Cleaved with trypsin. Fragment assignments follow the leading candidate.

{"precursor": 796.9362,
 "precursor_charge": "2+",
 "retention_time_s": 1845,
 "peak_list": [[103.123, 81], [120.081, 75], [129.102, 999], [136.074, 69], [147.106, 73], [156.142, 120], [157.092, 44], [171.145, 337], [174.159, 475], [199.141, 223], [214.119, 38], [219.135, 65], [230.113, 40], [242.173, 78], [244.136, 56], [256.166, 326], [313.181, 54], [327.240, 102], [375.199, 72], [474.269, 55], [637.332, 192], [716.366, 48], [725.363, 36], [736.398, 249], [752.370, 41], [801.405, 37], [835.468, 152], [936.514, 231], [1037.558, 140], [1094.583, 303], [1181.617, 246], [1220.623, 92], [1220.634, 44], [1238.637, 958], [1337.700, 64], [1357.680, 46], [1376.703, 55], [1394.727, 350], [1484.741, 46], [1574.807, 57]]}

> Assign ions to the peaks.
| m/z | ion |
|---|---|
| 136.074 | Imm-Y |
| 199.141 | b2 |
| 214.119 | internal-GVG |
| 256.166 | b3 |
| 375.199 | y3 |
| 474.269 | y4 |
| 637.332 | y5 |
| 736.398 | y6 |
| 835.468 | y7 |
| 936.514 | y8 |
| 1037.558 | y9 |
| 1094.583 | y10 |
| 1181.617 | y11 |
| 1220.623 | y12-H2O |
| 1238.637 | y12 |
| 1337.700 | y13 |
| 1394.727 | y14 |

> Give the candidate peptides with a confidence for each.
* VVGVGSGTTVVYVAER, probability 99%

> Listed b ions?
b2 and b3.

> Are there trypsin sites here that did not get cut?
The peptide contains none.

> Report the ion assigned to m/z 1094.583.
At m/z 1094.583: y10, corresponding to the last 10 residues (GTTVVYVAER), charge 1+.

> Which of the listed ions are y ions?
y3, y4, y5, y6, y7, y8, y9, y10, y11, y12, y13 and y14.